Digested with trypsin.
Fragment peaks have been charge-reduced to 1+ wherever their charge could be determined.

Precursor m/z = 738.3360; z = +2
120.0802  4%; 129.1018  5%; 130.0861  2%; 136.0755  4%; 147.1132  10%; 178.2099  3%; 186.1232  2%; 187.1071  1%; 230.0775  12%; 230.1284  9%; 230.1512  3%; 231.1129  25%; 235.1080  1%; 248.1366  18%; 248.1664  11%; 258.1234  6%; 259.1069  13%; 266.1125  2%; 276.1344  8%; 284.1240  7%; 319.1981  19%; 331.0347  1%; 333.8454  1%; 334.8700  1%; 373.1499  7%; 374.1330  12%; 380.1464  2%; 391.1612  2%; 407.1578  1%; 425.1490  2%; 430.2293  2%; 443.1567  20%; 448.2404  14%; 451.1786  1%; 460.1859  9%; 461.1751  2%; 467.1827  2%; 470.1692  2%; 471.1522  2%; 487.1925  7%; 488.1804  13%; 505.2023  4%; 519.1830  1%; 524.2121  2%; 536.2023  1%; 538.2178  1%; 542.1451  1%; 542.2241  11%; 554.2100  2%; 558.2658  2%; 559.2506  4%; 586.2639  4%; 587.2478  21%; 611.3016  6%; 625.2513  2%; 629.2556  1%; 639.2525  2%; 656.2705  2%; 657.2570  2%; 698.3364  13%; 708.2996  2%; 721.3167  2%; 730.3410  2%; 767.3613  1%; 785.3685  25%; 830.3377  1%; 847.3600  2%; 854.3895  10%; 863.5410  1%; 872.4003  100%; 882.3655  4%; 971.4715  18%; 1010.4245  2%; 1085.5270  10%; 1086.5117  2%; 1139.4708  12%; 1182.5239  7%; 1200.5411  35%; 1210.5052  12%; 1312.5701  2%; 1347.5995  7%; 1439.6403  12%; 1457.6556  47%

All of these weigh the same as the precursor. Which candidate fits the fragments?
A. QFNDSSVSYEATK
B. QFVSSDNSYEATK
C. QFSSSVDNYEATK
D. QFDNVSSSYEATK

The answer is QFDNVSSSYEATK, option D. Matched b and y fragment ions: 11 for A, 8 for B, 7 for C and 13 for D.

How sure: 99%
Ions assigned:
120.0802  imm(F)
129.1018  y1-H2O
130.0861  y1-NH3
136.0755  imm(Y)
147.1132  y1
187.1071  VS internal
230.0775  DN internal
230.1512  y2-H2O
248.1366  a2
258.1234  b2-H2O
259.1069  b2-NH3
276.1344  b2
319.1981  y3
373.1499  b3-H2O
374.1330  b3-NH3
380.1464  SYE internal
391.1612  b3
430.2293  y4-H2O
448.2404  y4
487.1925  b4-H2O
488.1804  b4-NH3
505.2023  b4
586.2639  b5-H2O
587.2478  b5-NH3
611.3016  y5
698.3364  y6
767.3613  y7-H2O
785.3685  y7
847.3600  b8-H2O
854.3895  y8-H2O
872.4003  y8
971.4715  y9
1010.4245  b9-H2O
1139.4708  b10-H2O
1182.5239  y11-H2O
1200.5411  y11
1210.5052  b11-H2O
1347.5995  y12